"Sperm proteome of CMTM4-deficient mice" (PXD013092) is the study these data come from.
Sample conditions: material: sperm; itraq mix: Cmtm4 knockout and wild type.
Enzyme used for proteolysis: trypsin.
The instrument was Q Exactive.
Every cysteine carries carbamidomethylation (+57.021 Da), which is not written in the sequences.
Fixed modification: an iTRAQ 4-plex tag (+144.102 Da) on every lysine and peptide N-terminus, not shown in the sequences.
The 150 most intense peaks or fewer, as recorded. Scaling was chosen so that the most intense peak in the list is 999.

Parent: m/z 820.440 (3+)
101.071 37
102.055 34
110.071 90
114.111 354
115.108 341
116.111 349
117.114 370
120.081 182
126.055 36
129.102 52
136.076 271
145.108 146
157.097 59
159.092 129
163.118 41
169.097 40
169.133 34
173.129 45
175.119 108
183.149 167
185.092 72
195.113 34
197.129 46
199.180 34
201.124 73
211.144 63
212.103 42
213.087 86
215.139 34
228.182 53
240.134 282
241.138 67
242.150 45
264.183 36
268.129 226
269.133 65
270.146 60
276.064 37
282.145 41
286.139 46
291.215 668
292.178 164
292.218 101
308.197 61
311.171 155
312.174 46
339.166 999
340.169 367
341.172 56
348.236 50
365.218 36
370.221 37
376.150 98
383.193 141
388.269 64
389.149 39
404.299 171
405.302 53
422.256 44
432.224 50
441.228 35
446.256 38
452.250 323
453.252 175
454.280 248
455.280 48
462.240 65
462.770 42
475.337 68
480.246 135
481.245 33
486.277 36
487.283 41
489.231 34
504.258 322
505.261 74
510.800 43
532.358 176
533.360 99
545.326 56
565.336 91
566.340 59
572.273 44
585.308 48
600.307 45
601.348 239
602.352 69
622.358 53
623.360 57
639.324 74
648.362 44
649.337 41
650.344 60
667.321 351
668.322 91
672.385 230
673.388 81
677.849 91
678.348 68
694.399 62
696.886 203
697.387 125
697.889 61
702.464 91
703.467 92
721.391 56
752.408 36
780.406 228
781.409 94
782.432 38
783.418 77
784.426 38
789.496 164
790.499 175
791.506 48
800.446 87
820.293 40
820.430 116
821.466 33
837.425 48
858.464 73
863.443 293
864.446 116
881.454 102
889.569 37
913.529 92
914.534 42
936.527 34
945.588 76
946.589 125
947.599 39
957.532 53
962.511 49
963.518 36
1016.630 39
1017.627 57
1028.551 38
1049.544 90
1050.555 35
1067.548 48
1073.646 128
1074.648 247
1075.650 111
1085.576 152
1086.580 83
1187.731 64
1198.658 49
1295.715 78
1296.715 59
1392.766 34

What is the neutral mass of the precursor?
2458.298 Da, found by subtracting 1.00728 from the m/z and multiplying the difference by 3.

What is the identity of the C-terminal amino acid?
Lysine, symbol K.

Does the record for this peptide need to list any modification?
The answer is no.

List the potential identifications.
FPDYLTVSPPIGDLQAFYK
How sure: 0.99
Competing matches: none

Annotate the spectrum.
y1 291.215, y2 454.280, y3 601.348, y4 672.385, y5 800.446, y6 913.529, y7 1028.551, y8 1085.576, y9 1198.658, y10 1295.715, y10++ 648.362, y11 1392.766, y11++ 696.886, b1 292.178, b3 504.258, b4 667.321, b5 780.406, b6 881.454, b8 1067.548, y5-NH3 783.418, b6-H2O 863.443, b7-H2O 962.511, b8-H2O 1049.544, a1 264.183, a4 639.324, a5 752.408, SPP internal 282.145, IGD internal 286.139, PPI internal 308.197, PPIG internal 365.218, PDY internal 376.150, PIGD internal 383.193, PPIGD internal 480.246, imm. Q 101.071, imm. F 120.081, imm. Y 136.076, whole tag 145.108, tag reporter 114.111, tag reporter 115.108, tag reporter 116.111, tag reporter 117.114, y1 iso1 292.218, y2 iso1 455.280, PPIGD internal iso1 481.245, b3 iso1 505.261, y3 iso1 602.352, b4 iso1 668.322, y4 iso1 673.388, y11++ iso1 697.387, y11++ iso2 697.889, b5 iso1 781.409, y5-NH3 iso1 784.426, b6-H2O iso1 864.446, y6 iso1 914.534, b7-H2O iso1 963.518, b8-H2O iso1 1050.555, y8 iso1 1086.580, y10 iso1 1296.715

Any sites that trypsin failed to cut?
No site was missed.

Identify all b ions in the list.
b1, b3, b4, b5, b6 and b8.

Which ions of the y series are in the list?
y1, y2, y3, y4, y5, y6, y7, y8, y9, y10 and y11.

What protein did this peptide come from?
Arginine--tRNA ligase, cytoplasmic (Rars1, Q9D0I9), residues 256 to 274.